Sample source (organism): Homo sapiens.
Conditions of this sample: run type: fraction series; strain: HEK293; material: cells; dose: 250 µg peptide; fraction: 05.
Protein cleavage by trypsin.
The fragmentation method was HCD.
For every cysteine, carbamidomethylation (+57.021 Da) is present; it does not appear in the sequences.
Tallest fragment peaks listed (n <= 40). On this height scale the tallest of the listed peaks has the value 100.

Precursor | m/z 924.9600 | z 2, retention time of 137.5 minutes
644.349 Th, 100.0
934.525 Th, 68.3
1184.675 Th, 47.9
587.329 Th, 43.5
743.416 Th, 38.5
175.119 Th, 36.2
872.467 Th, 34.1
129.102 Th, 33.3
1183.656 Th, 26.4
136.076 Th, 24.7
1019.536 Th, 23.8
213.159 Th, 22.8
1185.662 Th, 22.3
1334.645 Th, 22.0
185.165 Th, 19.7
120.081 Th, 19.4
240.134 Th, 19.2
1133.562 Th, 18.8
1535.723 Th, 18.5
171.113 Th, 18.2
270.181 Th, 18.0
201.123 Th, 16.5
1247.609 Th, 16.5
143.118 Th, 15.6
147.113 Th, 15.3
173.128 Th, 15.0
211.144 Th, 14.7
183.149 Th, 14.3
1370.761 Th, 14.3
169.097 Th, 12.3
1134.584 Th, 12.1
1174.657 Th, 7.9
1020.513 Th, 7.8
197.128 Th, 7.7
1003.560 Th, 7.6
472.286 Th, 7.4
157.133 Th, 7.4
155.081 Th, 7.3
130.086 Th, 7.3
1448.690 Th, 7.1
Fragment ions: 175.119 is y1; 587.329 is y5; 644.349 is y6; 743.416 is y7; 872.467 is y8; 1019.536 is y9; 1133.562 is y10; 1247.609 is y11; 1334.645 is y12; 1448.690 is y13; 1535.723 is y14; 201.123 is b2; 173.128 is a2; 155.081 is internal-GP; 169.097 is internal-PA; 120.081 is imm. F
Putative peptide: LSISNSNNFEVGPPAFR (99%)
Molecular formula: C82H125N23O26; Intensity explained: 48%; Bonds covered: 12 of 16; Neutral mass: 1847.905 Da